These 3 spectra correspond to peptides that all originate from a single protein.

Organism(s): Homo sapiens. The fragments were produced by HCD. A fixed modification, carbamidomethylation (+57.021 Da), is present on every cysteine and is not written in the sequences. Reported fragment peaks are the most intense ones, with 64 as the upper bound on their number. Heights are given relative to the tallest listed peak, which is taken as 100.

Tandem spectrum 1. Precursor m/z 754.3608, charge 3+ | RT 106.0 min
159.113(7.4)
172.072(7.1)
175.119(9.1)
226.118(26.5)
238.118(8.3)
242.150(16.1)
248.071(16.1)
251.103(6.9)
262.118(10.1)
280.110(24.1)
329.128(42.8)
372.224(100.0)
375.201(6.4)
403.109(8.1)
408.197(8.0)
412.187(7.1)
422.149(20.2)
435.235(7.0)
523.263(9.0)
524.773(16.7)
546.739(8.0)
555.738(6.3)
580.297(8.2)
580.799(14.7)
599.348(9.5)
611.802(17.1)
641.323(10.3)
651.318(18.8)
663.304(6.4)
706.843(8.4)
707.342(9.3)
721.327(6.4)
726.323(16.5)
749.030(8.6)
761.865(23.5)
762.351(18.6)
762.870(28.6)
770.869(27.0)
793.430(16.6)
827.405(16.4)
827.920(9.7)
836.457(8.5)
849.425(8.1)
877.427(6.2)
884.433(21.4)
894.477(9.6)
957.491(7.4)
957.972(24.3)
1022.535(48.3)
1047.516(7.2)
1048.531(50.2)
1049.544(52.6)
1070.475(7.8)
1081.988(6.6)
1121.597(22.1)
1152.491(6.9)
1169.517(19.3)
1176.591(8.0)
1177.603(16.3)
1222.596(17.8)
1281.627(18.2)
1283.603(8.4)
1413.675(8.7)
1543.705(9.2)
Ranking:
1. VSCFNIQMCVGATGHNIPQK (confidence 0.99)
Fragment ions: 372.224 [y3]; 1022.535 [y10]; 329.128 [b3-H2O]; 770.869 [y14^2+]; 226.118 [internal PQ]; 957.972 [y17^2+]; 761.865 [y14-H2O^2+]; 1121.597 [y11]; 884.433 [y16^2+]; 422.149 [internal CFN]; 762.351 [y14-NH3^2+]; 1281.627 [y12]; 793.430 [y7]; 827.405 [y15^2+]; 248.071 [internal SC]; 242.150 [internal IQ]; 641.323 [y12^2+]; 262.118 [internal FN]; 894.477 [y8]; 599.348 [y5]; 707.342 [y13^2+ M+1]; 706.843 [y13^2+]; 159.113 [a2]; 375.201 [internal FNI]; 721.327 [b6]

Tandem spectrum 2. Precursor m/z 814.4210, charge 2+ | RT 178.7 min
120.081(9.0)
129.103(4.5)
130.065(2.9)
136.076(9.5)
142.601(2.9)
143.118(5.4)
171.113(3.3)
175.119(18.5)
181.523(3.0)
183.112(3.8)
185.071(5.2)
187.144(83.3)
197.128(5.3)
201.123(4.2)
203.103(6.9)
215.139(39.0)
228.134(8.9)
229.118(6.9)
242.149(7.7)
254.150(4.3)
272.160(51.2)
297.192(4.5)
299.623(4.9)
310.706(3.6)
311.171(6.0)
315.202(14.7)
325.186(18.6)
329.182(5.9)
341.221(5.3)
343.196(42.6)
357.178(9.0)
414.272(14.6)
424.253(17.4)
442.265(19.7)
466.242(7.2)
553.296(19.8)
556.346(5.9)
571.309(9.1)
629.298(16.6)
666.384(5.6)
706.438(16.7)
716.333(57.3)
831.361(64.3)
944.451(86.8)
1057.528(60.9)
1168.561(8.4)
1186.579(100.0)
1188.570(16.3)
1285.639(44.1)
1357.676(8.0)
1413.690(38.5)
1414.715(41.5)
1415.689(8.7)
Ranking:
1. TLGAVEILDSYYQR (confidence 0.99)
Fragment ions: 1186.579 [y9]; 944.451 [y7]; 187.144 [a2]; 831.361 [y6]; 1057.528 [y8]; 716.333 [y5]; 272.160 [b3]; 1285.639 [y10]; 343.196 [b4]; 215.139 [b2]; 1413.690 [y12]; 553.296 [b6-H2O]; 442.265 [b5]; 325.186 [b4-H2O]; 175.119 [y1]; 424.253 [b5-H2O]; 629.298 [y4]; 315.202 [a4]; 414.272 [a5]; 136.076 [imm. Y]; 571.309 [b6]; 357.178 [internal GAVE]; 228.134 [internal GAV]; 1168.561 [y9-H2O]; 242.149 [internal LGA]; 466.242 [y3]; 229.118 [internal VE]; 666.384 [b7-H2O]; 143.118 [internal LG-CO]; 197.128 [b2-H2O]; 254.150 [b3-H2O]; 201.123 [internal VE-CO]; 171.113 [internal LG]

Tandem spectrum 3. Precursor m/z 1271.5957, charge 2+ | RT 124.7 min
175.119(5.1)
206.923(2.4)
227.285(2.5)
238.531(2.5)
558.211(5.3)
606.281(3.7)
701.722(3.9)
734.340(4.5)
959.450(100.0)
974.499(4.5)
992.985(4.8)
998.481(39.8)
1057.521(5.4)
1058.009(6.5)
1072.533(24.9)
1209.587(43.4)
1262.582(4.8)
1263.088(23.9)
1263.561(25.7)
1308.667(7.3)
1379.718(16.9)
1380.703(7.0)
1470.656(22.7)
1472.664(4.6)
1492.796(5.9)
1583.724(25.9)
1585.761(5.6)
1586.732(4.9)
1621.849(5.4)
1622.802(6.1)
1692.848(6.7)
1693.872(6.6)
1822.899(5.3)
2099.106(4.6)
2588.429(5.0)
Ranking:
1. NEGEGAYEAELAVHLPQGAHYMR (confidence 0.99)
Fragment ions: 959.450 [y8]; 1209.587 [y10]; 1583.724 [b15]; 1072.533 [y9]; 1263.088 [p-NH3^2+]; 1470.656 [b14]; 1379.718 [y12]; 1308.667 [y11]; 1692.848 [y15]; 1492.796 [y13]; 1621.849 [y14]; 558.211 [b6]; 175.119 [y1]; 992.985 [y17^2+]; 1262.582 [p-H2O^2+]; 734.340 [y6]; 606.281 [y4]

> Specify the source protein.
Integrin alpha-IIb (ITGA2B, P08514).

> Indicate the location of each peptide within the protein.
TLGAVEILDSYYQR (294-307), VSCFNIQMCVGATGHNIPQK (513-532), NEGEGAYEAELAVHLPQGAHYMR (670-692).

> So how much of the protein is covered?
57 of its 1039 residues (5%).